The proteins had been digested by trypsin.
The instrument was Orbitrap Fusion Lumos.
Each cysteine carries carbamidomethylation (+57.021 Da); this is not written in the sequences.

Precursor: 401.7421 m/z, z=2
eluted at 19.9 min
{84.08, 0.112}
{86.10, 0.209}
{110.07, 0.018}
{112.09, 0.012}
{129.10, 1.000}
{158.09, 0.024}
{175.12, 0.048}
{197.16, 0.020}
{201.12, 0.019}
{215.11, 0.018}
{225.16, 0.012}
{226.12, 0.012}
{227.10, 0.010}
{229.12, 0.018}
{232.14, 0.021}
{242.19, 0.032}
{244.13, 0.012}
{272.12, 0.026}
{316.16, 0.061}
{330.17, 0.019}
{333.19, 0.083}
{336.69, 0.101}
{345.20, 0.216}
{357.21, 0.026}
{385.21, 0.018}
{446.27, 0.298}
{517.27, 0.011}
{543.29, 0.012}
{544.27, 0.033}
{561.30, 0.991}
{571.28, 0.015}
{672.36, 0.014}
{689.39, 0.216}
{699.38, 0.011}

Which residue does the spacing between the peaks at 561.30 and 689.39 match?
Between the peaks lies a gap of 128.09, matching lysine (K), for which the residue mass is 128.09.

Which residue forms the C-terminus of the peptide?
That is arginine (R).

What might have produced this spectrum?
IKDITGR, 0.99

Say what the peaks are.
561.30: y5
446.27: y4
689.39: y6
345.20: y6 2+
86.10: immonium L/I
84.08: immonium K-NH3
336.69: y6-NH3 2+
333.19: y3
316.16: y3-NH3
175.12: y1
544.27: y5-NH3
242.19: b2
357.21: b3
158.09: y1-NH3
232.14: y2
201.12: internal DI-CO
330.17: internal DIT
229.12: internal DI
215.11: y2-NH3
672.36: y6-NH3
112.09: immonium R-NH3
225.16: b2-NH3
543.29: y5-H2O
244.13: internal KD

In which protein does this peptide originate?
Pyruvate:ferredoxin (Flavodoxin) oxidoreductase (PIOMA14_I_0521, A0A0S3UHN5), residues 252 to 258; it is shared, with other genes numbering 2.

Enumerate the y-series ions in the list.
y1, y2, y3, y4, y5 and y6.

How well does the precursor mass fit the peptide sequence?
-1.5 ppm, based on a calculated m/z of 401.7427.

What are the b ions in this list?
b2 and b3.